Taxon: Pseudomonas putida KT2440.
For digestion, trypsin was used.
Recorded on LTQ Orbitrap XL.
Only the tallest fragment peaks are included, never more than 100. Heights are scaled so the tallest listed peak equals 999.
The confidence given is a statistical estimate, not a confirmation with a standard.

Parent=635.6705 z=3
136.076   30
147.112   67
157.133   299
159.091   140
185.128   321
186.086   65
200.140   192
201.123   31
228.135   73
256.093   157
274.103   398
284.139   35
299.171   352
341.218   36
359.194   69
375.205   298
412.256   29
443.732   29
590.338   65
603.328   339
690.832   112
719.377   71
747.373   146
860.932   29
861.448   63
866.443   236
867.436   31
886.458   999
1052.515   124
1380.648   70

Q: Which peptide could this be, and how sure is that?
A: LANLLAEQWFESKPMK [99%]

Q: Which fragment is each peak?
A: y1 at 147.112, y3 at 375.205, y5 at 590.338, y6 at 719.377, y7 at 866.443, y8 at 1052.515, y11 at 1380.648, y11²⁺ at 690.832, y12²⁺ at 747.373, y14²⁺ at 860.932, b2 at 185.128, b3 at 299.171, b4 at 412.256, a2 at 157.133, AN internal at 186.086, NL-CO internal at 200.140, NL internal at 228.135, NLL internal at 341.218, imm. W at 159.091

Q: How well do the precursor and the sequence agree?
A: theoretical_mz=635.6695; error=+1.6 ppm.

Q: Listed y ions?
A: y1, y3, y5, y6, y7, y8, y11, y12 and y14.

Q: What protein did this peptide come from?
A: Oxidoreductase with FAD/NAD(P)-binding domain (yhiN, Q88D74), residues 291 to 306.

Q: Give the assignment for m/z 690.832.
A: What appears at m/z 690.832 is y11²⁺, namely the last 11 residues (AEQWFESKPMK), charge 2+.